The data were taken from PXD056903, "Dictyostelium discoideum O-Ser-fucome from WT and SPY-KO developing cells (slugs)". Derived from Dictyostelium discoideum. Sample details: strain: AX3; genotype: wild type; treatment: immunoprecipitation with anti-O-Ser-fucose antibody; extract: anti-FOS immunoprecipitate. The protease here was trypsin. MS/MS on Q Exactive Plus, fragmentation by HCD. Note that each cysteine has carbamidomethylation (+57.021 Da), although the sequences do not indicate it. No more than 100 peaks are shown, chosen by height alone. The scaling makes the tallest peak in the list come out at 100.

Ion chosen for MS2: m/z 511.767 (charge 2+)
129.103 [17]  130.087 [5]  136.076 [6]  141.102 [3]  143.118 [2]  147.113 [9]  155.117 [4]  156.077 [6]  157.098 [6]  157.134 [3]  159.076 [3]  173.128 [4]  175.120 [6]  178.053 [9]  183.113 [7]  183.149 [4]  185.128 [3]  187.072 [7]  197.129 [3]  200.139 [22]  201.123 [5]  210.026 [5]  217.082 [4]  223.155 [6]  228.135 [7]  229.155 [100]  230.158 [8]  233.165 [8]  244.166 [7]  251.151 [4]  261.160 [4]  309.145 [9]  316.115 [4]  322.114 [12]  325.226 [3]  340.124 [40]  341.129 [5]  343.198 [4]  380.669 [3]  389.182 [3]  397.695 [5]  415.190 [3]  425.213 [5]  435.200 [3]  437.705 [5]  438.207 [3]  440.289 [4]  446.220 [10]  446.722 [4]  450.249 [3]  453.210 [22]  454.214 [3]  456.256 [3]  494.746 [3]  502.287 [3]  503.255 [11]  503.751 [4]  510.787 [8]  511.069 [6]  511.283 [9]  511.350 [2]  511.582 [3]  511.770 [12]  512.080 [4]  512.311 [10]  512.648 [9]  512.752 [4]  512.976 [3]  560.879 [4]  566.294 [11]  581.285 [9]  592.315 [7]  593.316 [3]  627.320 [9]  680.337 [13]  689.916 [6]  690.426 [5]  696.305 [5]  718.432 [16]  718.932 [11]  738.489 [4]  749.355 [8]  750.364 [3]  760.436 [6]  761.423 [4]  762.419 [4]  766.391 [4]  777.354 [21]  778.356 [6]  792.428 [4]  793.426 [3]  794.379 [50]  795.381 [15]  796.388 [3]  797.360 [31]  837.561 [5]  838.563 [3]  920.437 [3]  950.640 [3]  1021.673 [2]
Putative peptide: SDHILNNPL, probability 99%
Elemental formula: C44H71N13O15 | Monoisotopic mass: 1021.5193 Da | Matched intensity: 51% | Backbone bonds with an ion: 6 of 8 | Source protein: Uncharacterized protein DDB_G0288155 (DDB_G0288155, Q54JC2) | Precursor neutral mass: 1021.519 Da | Stretches of unproven order: S1-H3
Annotation: 229.155 y2, 794.379 b7, 340.124 b3, 453.210 b4, 200.139 internal LN-28, 777.354 b7-17, 795.381 b7 iso1, 680.337 b6, 322.114 b3-18, 511.770 parent^2, 566.294 b5, 503.255 parent-17^2, 446.220 b8^2, 230.158 y2 iso1, 228.135 internal LN, 778.356 b7-17 iso1, 223.155 internal HI-28, 437.705 b8-17^2, 341.129 b3 iso1, 425.213 a4, 397.695 b7^2, 251.151 internal HI, 343.198 y3, 446.722 b8^2 iso1, 389.182 b7-17^2, 796.388 b7 iso2, 438.207 b8-17^2 iso1, 454.214 b4 iso1, 435.200 b4-18